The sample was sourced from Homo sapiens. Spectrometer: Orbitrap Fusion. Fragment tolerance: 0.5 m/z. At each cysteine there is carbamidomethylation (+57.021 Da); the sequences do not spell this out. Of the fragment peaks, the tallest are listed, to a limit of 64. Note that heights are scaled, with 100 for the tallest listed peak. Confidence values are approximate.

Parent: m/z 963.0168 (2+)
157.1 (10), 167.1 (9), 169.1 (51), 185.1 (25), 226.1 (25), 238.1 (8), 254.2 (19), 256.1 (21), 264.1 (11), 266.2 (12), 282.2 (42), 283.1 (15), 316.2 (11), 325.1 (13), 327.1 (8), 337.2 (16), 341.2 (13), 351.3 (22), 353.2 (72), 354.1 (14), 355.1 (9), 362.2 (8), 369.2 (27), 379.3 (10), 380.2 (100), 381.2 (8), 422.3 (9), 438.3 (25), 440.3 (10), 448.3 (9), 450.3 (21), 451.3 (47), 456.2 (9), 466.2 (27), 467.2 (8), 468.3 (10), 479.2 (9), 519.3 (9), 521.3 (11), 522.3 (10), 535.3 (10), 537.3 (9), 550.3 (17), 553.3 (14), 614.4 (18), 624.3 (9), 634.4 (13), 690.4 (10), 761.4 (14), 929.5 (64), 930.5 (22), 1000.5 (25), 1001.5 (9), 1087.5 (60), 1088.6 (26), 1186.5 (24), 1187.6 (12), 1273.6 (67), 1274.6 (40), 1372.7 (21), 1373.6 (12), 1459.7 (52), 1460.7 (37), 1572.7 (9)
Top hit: PSPAISVSVSAPAFYAPQK(+8) (0.99)
Modifications: a heavy SILAC label on K19
Precursor mass error: +0.3 ppm
Cleavages seen: 15 of 18
Fragment ions: y3 = 380.2, b4 = 353.2, y12 = 1273.6, y8 = 929.5, y10 = 1087.5, y14 = 1459.7, y4 = 451.3, b3 = 282.2, y12 13C = 1274.6, y14 13C = 1460.7, b5 = 466.2, y10 13C = 1088.6, a5 = 438.3, y9 = 1000.5, b2 = 185.1, y11 = 1186.5, y8 13C = 930.5, y13 = 1372.7, a3 = 254.2, y5 = 614.4, y2 = 283.1, b6 = 553.3, y6 = 761.4, b4 13C = 354.1, b7-H2O = 634.4, a4 = 325.1, y13 13C = 1373.6, y2-NH3 = 266.2, y11 13C = 1187.6, b3-H2O = 264.1, b6-H2O or y10-H2O 2+ = 535.3, a2 = 157.1, b2-H2O = 167.1, b5-H2O = 448.3, y15 = 1572.7, y9 13C = 1001.5, a7 = 624.3, y3-H2O = 362.2, b5 13C = 467.2, y3 13C = 381.2